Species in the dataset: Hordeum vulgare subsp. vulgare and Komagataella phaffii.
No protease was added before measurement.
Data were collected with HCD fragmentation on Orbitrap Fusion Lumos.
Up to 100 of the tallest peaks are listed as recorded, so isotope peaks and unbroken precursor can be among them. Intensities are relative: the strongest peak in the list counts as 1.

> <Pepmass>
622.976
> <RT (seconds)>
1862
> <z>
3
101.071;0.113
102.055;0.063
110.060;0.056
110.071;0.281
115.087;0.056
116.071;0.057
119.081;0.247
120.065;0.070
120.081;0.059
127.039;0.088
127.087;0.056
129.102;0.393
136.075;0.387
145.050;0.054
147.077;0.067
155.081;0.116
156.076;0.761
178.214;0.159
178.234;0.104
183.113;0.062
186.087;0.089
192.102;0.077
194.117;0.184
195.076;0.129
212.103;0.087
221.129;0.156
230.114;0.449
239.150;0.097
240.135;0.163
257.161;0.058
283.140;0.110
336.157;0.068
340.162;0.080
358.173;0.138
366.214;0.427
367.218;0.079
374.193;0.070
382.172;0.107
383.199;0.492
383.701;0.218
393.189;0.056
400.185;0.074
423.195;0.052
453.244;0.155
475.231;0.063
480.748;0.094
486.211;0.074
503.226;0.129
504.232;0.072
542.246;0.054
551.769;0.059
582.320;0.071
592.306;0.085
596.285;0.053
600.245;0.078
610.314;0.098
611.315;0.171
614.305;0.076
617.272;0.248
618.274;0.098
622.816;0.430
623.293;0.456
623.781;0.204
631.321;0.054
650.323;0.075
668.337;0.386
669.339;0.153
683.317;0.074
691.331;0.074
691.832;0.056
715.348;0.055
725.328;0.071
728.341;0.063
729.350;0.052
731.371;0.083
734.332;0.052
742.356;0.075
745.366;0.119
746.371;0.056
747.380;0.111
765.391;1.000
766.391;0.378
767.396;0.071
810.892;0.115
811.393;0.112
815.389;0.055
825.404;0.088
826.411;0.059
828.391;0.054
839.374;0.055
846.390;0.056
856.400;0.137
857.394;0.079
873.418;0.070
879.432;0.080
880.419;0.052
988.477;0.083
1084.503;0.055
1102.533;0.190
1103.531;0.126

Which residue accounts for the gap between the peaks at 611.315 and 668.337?
Between the peaks lies a gap of 57.022, matching glycine (G), for which the residue mass is 57.021.

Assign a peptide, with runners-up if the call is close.
1. TQQKPGQGYNPGGTSPLH	confident

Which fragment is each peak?
y8 765.391
y1 156.076
y8^2+ 383.199
b2 230.114
y3 366.214
Imm-Y 136.075
y7 668.337
y8 M+1 766.391
Imm-H 110.071
int. PGQGYN 617.272
y8^2+ M+1 383.701
b10 1102.533
y6 611.315
y4 453.244
y7 M+1 669.339
b3 358.173
int. PGQGY 503.226
b10 M+1 1103.531
int. PG 155.081
y16-NH3^2+ 810.892
Imm-Q 101.071
y16-NH3^2+ M+1 811.393
y8-H2O 747.380
int. PGQ 283.140
int. PGQGYN M+1 618.274
int. GQ 186.087
b2-H2O 212.103
b9 988.477
b3-H2O 340.162
y9 879.432
y3 M+1 367.218
b15-H2O^2+ 742.356
y7-H2O 650.323
y14^2+ 691.331
int. PGGTS 400.185
int. PGQGY M+1 504.232
y8 M+2 767.396
y8-H2O^2+ 374.193
b10^2+ 551.769
int. QK 257.161
int. PG-CO 127.087
y14^2+ M+1 691.832